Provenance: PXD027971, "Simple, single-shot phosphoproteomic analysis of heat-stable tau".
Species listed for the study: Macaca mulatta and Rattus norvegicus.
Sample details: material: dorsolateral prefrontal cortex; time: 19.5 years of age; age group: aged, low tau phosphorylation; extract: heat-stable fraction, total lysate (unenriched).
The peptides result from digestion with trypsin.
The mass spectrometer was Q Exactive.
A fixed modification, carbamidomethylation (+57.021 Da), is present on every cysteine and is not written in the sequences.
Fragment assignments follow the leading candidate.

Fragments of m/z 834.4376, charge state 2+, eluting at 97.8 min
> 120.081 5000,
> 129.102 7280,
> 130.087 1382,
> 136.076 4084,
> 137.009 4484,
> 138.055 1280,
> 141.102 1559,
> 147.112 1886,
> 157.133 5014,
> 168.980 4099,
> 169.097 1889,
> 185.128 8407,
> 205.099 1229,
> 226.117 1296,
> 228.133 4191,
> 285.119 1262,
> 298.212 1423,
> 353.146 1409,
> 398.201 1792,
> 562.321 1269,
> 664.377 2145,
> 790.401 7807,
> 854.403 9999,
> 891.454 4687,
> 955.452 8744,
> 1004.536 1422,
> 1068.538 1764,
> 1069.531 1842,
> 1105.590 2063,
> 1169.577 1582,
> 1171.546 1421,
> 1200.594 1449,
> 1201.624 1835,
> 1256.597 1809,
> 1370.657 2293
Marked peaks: [(147.112, "y1 +K"), (854.403, "y7"), (955.452, "y8 +T"), (1068.538, "y9 +I"), (1169.577, "y10 +T"), (1370.657, "y12 +NS"), (185.128, "b2 +AI"), (298.212, "b3 +I"), (129.102, "y1-H2O"), (130.087, "y1-NH3"), (891.454, "y8-CH4SO"), (1004.536, "y9-CH4SO"), (1105.590, "y10-CH4SO"), (790.401, "y14-NH3(2+)"), (157.133, "a2"), (228.133, "int IN"), (120.081, "immonium F")]
Sequences that fit:
* AIINSTITPNM[Oxidation]TFTK (very high, 99%)
Mods: oxidation on M11
Precursor error: +0.4 ppm
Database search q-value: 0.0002
Neutral mass: 1666.861 Da
Residues the ladder does not order: A1-I2, N4-S5, P9-T14